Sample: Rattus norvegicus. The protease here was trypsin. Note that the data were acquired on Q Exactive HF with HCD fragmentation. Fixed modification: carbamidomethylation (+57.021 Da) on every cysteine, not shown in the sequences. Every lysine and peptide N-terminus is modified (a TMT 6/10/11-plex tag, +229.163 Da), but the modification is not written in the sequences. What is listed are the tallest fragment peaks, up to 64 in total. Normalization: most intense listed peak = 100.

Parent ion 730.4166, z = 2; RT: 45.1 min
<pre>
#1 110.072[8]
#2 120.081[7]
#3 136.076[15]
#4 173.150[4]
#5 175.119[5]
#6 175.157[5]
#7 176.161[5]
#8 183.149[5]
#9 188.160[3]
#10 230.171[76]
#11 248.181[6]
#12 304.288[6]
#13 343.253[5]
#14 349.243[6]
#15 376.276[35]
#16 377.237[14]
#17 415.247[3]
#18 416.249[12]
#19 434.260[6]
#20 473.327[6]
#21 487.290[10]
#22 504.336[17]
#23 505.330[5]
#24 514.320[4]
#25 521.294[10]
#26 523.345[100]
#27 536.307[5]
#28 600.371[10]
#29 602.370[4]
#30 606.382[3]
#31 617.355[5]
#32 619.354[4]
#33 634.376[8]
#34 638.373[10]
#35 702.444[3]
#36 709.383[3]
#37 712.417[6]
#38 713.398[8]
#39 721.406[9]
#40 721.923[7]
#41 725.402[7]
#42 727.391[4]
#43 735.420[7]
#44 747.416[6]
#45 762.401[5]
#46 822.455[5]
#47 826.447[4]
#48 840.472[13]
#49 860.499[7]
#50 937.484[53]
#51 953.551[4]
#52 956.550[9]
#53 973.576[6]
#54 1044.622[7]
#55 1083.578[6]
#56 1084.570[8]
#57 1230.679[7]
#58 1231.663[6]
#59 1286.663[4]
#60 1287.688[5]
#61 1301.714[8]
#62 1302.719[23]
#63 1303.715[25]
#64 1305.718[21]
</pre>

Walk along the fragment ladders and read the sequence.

The 2+ precursor at m/z 730.4166 corresponds to a neutral mass of 1458.819 Da.

From the C-terminus, the y series, with water plus one proton (19.018) as its origin:
y1 376.276: +357.258 = K(+229.16)
y2 523.345: +147.069 = F
y3 638.373: +115.028 = maybe D
y4 725.402: +87.029 = S
y5 826.447: +101.045 = T
y? 1083.578: +257.131 = a mass that would fit A + W, or R + T
Delta mass, final y ion to intact peptide (MH+): 376.25 = F with the terminal +229.16

From a start of one proton (1.007), the b ions read from the N-terminal end:
b1 377.237: +376.230 = F with the terminal +229.16
b2 434.260: +57.023 = G
b3 521.294: +87.034 = S
b4 634.376: +113.082 = L/I
b5 735.420: +101.044 = T
b6 822.455: +87.035 = S
b7 937.484: +115.029 = maybe D
b8 1084.570: +147.086 = F
Remainder from the last b ion to MH+ minus water: 357.25 = K(+229.16)

Sequence with mass gaps: FGSLTS{115.029}FK. L stands for leucine or isoleucine, which have the same mass.

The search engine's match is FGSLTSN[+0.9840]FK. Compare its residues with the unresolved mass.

Gap 115.029 -> N[+0.9840] (115.027)
Whole peptide: calculated 1458.812 Da, measured 1458.819.

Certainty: high
Assignments: 523.345 is y2+, 230.171 is cleaved tag, 937.484 is b7+, 376.276 is y1+, 377.237 is b1+, 416.249 is b2-H2O+, 521.294 is b3+, 638.373 is y3+, 721.406 is p-H2O++, 1084.570 is b8+, 634.376 is b4+, 725.402 is y4+, 120.081 is imm. F, 735.420 is b5+, 1083.578 is y8+, 349.243 is a1+, 434.260 is b2+, 505.330 is y2-H2O+, 822.455 is b6+, 826.447 is y5+, 606.382 is a4+